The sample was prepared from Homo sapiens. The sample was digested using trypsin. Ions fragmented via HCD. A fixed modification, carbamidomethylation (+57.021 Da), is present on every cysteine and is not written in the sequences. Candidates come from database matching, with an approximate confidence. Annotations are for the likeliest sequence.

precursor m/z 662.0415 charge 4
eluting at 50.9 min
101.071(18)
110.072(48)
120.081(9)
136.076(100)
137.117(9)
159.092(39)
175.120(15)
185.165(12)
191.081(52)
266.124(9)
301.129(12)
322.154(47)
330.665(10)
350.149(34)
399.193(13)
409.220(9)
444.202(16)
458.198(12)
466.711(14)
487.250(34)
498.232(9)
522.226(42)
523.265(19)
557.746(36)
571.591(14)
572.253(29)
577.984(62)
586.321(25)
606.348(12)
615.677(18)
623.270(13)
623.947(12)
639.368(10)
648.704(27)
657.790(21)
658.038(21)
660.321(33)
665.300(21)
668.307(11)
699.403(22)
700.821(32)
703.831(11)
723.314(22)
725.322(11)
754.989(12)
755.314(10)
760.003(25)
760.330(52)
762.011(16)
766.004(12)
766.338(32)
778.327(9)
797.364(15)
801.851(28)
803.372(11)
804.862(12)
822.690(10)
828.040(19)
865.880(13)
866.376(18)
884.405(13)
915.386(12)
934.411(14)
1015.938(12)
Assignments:
- immonium Q, 101.071
- immonium H, 110.072
- immonium Y, 136.076
- immonium W, 159.092
- y(1), 175.120
- int. QH, 266.124
- int. HY, 301.129
- a(2), 322.154
- y(5) 2+, 330.665
- b(2), 350.149
- y(6) 2+, 399.193
- y(3), 409.220
- b(6) 2+, 458.198
- y(8)-NH3 2+, 498.232
- b(7) 2+, 522.226
- y(4), 523.265
- b(8) 2+, 557.746
- y(9) 2+, 572.253
- b(9) 2+, 623.270
- parent-NH3 4+, 657.790
- parent-NH3 4+ 13C, 658.038
- y(5), 660.321
- y(10) 2+, 665.300
- y(11) 2+, 700.821
- y(17) 3+, 723.314
- b(5)-H2O, 760.330
- y(18) 3+, 766.004
- y(12) 2+, 766.338
- b(5), 778.327
- y(6), 797.364
- y(13) 2+, 801.851
- y(19) 3+, 828.040
- y(14) 2+, 865.880
- y(14) 2+ 13C, 866.376
- y(7), 884.405
- b(6), 915.386
- y(15) 2+, 934.411
- y(16) 2+, 1015.938
Top candidate: YWQHYHQAMAWMQSHHNAYR (secure)
Formula: C120H157N37O29S2
Monoisotopic mass: 2644.1389 Da
Precursor error: -0.8 ppm
Bonds covered: 17 of 19
From protein: Gem-associated protein 8 (GEMIN8, Q9NWZ8)
Organism: Homo sapiens
Precursor neutral mass: 2644.137 Da
Residues the ladder does not order: M12-Q13, A18-Y19